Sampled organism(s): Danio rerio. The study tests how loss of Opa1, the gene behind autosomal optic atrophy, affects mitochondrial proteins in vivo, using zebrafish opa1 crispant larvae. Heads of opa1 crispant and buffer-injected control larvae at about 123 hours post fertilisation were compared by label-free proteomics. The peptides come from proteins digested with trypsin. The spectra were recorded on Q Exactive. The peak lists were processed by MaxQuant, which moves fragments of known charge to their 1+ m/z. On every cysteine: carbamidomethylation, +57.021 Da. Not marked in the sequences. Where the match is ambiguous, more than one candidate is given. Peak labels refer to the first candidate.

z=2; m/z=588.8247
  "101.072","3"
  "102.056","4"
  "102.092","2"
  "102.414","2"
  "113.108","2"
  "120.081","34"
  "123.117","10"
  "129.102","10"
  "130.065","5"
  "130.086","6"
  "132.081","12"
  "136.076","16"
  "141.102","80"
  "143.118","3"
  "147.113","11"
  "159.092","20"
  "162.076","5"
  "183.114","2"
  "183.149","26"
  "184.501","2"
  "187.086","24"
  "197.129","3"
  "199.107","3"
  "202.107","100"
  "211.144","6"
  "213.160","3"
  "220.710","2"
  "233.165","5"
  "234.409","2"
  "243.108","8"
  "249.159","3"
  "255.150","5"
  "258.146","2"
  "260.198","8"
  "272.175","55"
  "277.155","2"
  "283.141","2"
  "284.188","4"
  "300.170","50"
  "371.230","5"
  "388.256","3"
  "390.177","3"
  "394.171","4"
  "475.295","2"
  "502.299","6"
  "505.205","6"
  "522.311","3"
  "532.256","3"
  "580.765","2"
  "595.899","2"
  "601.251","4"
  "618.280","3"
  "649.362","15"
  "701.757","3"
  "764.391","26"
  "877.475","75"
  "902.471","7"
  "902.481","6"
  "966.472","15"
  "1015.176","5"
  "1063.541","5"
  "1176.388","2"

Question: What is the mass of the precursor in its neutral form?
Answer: M = (m/z − 1.00728) × 2 = 1175.635 Da.

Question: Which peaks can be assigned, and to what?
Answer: 147.113 = y1; 260.198 = y2; 388.256 = y3; 502.299 = y4; 649.362 = y5; 764.391 = y6; 877.475 = y7; 1063.541 = y8; 300.170 = b2; 129.102 = y1-H2O; 130.086 = y1-NH3; 371.230 = y3-NH3; 272.175 = a2; 243.108 = int NQ; 390.177 = int FNQ; 505.205 = int DFNQ; 101.072 = imm Q; 120.081 = imm F; 159.092 = imm W

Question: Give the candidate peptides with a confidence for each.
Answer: LWLDFNQIK [0.99]

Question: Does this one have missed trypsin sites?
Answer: It has none.

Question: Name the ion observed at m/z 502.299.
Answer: The peak at m/z 502.299 belongs to y4, i.e. the last 4 residues (NQIK), charge 1+.